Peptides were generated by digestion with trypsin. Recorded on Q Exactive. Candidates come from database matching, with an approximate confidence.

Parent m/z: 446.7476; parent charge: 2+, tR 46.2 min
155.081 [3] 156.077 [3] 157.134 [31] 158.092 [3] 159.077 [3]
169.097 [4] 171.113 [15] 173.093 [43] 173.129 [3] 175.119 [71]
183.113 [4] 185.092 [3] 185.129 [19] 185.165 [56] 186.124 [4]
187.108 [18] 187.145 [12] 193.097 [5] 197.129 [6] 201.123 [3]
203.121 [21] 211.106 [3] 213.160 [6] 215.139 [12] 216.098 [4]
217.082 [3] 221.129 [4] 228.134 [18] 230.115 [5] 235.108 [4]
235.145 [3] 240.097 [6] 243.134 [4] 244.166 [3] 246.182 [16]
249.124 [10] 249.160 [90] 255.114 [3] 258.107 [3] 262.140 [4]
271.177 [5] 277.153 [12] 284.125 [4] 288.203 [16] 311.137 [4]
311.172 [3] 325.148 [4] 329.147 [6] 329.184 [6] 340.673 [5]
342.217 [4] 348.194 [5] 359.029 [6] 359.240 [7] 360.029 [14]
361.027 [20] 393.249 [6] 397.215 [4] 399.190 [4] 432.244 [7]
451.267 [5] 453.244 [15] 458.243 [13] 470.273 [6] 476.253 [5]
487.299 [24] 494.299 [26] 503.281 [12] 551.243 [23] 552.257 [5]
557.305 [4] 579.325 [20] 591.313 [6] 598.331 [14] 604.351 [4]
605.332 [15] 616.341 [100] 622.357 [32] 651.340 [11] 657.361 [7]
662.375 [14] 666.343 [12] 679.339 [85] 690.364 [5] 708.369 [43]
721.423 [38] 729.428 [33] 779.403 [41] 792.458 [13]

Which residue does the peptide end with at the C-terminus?
Arginine, i.e. R.

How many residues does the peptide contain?
Number of residues: 7.

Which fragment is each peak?
y(1) +R: 175.119
y(2) +L: 288.203
y(3) +A: 359.240
y(4) +Q: 487.299
y(5) +E: 616.341
y(6) +L: 729.428
b(2) +YL: 277.153
y(1)-NH3: 158.092
y(2)-NH3: 271.177
y(3)-NH3: 342.217
y(4)-NH3: 470.273
y(5)-H2O: 598.331
a(2): 249.160
internal-EQA-H2O: 311.137
internal-EQA: 329.147

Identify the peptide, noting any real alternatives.
YLEQALR, probability 0.99

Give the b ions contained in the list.
b2.